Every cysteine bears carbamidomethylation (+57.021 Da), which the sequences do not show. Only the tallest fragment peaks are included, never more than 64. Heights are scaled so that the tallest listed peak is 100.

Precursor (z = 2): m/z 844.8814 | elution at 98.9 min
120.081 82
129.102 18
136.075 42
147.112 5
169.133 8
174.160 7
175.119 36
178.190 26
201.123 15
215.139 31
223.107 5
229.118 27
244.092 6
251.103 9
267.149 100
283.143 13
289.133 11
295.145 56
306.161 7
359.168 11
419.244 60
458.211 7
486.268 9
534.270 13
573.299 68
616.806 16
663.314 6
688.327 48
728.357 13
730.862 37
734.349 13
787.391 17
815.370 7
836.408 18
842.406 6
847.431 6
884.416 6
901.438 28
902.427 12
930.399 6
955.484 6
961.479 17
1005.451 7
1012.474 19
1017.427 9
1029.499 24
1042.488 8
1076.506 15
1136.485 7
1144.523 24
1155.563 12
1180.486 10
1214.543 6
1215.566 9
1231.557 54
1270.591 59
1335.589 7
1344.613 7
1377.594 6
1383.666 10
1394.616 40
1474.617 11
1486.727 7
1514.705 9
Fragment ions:
* 215.139 = y2
* 486.268 = y4
* 573.299 = y5
* 688.327 = y6
* 787.391 = y7
* 901.438 = y8
* 1029.499 = y9
* 1144.523 = y10
* 1231.557 = y11
* 1394.616 = y12
* 295.145 = b2
* 458.211 = b3
* 1474.617 = b12
* 884.416 = y8-NH3
* 1012.474 = y9-NH3
* 1377.594 = y12-NH3
* 267.149 = a2
* 223.107 = int(YS-CO)
* 244.092 = int(DQ)
* 251.103 = int(YS)
* 359.168 = int(DSR)
* 120.081 = Imm-F
* 136.075 = Imm-Y
Call: FFYSDQNVDSRDPV
Estimated probability: 0.99
Other contenders: none
Elemental formula: C75H105N19O26; Theoretical neutral mass: 1687.7478 Da; Cleavages seen: 10 of 13; Termini: one end was not made by the enzyme; Order not shown by the fragments: R11-D12, P13-V14

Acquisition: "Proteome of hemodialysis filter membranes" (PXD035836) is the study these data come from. The sample derives from Homo sapiens. Sample details: material: hemodialysis membrane eluate; clinical group: end stage renal disease; treatment: hemodialysis; extract: chaotropic buffer elution; method: Orbitrap Fusion Lumos. The peptides come from proteins digested with trypsin. Fragmented using HCD.